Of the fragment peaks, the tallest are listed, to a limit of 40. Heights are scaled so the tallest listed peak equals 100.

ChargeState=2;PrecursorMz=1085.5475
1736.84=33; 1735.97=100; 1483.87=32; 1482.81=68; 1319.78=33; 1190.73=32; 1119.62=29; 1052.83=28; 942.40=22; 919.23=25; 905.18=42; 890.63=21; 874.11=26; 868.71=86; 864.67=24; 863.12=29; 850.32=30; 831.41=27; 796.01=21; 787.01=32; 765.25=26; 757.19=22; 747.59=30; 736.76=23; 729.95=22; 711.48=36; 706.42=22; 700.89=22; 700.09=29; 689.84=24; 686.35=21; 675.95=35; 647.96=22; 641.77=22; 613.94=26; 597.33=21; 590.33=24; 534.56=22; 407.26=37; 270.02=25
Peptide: ISSFPGVYEATSEVIDQLSK
P(correct): 90%
Monoisotopic mass: 2169.0841 Da | Precursor mass error: -1.7 ppm | Cleavages seen: 7 of 19 | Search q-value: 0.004
Identified fragments: y5 (590.33), y10 (1119.62), y11 (1190.73), y12 (1319.78), y13 (1482.81), y16 (1735.97), y16++ (868.71), y17++ (942.40), y6-NH3 (686.35), a4 (407.26), y13 iso1 (1483.87), y16 iso1 (1736.84)

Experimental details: Sample conditions: organism: enrichment culture (Acetobacterium wieringae and Comamonas sp.); material: cells; medium: H2/bicarbonate minimal medium; treatment: isoprene; time: 10 days. Proteolysis was carried out with trypsin. Acquired on Orbitrap Fusion Lumos with HCD. Low-resolution MS/MS; allow 0.5 m/z on fragment masses.